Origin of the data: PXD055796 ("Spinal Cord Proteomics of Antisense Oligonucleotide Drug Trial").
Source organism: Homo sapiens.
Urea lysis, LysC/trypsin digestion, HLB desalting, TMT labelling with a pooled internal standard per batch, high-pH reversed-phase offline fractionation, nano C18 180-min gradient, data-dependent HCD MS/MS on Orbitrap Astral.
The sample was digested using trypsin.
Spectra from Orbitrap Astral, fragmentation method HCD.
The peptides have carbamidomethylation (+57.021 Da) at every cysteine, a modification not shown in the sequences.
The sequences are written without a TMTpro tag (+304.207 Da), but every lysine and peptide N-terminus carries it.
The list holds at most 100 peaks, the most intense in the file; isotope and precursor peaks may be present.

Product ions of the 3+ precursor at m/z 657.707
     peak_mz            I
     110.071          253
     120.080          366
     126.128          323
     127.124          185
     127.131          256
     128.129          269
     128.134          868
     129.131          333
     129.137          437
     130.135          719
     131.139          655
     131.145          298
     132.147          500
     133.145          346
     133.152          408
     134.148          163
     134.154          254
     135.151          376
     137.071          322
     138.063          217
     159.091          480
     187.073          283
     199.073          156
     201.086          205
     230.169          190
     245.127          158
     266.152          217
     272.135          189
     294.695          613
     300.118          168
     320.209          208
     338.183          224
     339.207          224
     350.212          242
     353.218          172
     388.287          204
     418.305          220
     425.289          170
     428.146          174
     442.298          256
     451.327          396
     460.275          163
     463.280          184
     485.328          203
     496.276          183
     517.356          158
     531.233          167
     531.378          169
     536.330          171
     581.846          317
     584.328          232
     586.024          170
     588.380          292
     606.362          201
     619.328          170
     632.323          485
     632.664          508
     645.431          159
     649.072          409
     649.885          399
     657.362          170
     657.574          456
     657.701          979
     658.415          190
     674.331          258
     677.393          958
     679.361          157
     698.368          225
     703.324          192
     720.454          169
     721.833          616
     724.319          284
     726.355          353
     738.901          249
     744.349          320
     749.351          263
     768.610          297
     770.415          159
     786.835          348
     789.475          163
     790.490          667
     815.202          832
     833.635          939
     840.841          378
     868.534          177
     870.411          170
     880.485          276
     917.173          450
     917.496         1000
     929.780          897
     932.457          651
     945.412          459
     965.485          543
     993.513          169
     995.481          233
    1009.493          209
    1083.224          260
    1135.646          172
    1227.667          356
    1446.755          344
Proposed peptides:
1) MLGALVAMYEHK | 99%
Elemental formula: C77[13C]14H149N17[15N]4O22S2; Protein: Glucose-6-phosphate isomerase (GPI, P06744); Location: 486-497; Termini: one end was not made by the enzyme; Residues whose order the peaks leave open: M1-G3, V6-M8, Y9-E10
Annotation:
451.327: y1
588.380: y2
294.695: y2 2+
880.485: y4
606.362: b3
677.393: b4
790.490: b5
350.212: y3-H2O 2+
993.513: y5-H2O
110.071: imm(H)
126.128: reporter
127.124: reporter
127.131: reporter
128.129: reporter
128.134: reporter
129.131: reporter
129.137: reporter
130.135: reporter
131.139: reporter
131.145: reporter
132.147: reporter
133.145: reporter
133.152: reporter
134.148: reporter
134.154: reporter
135.151: reporter